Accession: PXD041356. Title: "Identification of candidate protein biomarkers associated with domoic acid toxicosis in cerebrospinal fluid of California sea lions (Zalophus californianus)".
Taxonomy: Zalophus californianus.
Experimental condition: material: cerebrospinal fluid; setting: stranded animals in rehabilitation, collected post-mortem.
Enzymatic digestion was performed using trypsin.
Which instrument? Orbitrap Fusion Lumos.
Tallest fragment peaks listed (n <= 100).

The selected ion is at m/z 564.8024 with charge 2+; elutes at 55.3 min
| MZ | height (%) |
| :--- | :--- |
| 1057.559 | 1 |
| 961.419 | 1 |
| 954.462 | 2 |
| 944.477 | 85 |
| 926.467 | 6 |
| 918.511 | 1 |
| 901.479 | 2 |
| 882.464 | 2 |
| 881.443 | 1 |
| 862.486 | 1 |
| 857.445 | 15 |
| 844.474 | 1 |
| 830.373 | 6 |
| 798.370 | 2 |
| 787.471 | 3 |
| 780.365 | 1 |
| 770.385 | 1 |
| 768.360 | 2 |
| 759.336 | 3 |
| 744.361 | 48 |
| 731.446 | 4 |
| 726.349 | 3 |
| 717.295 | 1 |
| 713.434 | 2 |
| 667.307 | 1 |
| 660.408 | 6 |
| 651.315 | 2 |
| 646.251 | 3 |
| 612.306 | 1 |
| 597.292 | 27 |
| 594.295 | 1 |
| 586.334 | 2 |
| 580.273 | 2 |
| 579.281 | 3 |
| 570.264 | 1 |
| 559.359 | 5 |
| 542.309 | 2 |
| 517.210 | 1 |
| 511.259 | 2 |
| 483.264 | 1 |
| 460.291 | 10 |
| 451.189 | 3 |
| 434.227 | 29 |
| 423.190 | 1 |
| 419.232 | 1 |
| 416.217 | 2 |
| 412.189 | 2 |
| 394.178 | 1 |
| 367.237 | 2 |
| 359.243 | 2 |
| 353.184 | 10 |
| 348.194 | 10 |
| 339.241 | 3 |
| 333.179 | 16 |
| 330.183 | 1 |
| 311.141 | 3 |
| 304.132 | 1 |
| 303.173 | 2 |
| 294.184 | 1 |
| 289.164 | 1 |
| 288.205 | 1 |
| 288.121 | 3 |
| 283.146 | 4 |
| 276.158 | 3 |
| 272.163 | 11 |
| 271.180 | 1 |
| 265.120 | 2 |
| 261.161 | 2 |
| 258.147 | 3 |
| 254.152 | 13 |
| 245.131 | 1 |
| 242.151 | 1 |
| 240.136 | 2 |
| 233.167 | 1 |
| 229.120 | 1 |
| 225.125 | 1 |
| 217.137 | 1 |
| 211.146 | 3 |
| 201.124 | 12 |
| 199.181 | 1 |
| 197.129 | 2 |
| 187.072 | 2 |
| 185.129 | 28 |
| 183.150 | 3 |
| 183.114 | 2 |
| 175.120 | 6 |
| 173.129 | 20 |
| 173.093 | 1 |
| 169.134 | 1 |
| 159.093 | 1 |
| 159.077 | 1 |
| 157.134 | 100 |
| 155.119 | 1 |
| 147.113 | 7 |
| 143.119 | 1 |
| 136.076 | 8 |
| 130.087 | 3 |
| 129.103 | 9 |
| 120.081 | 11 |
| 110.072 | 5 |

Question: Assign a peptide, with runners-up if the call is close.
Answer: AISLFYTGEK
Chance of being right: 0.99

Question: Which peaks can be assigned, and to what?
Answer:
157.134  a2
944.477  y8
744.361  y6
434.227  y4
185.129  b2
597.292  y5
173.129  internal IS-CO
333.179  y3
857.445  y7
254.152  b3-H2O
201.124  internal IS
272.163  b3
120.081  Imm-F
348.194  internal SLF
129.103  y1-H2O
136.076  Imm-Y
147.113  y1
926.467  y8-H2O
283.146  internal FY-CO
451.189  internal YTGE
258.147  y2-H2O
311.141  internal FY
130.087  y1-NH3
288.121  internal TGE
579.281  y5-H2O
276.158  y2
726.349  y6-H2O
265.120  internal YT
416.217  y4-H2O
367.237  b4-H2O
183.114  internal IS-H2O
412.189  internal FYT
511.259  internal SLFY
261.161  internal LF
187.072  internal GE
394.178  internal FYT-H2O
330.183  internal SLF-H2O
233.167  internal LF-CO
159.077  internal TG
1057.559  y9
Likely co-fragmented peptide: YSHEEIAMATVTALR, 3+, precursor 564.62. Ions: y1 175.120, y2 288.205, y3 359.243, y4 460.291, b4 517.210, y5 559.359, b5 646.251, y6 660.408, y7 731.446, b6 759.336, b7 830.373, y8 862.486, b8 961.419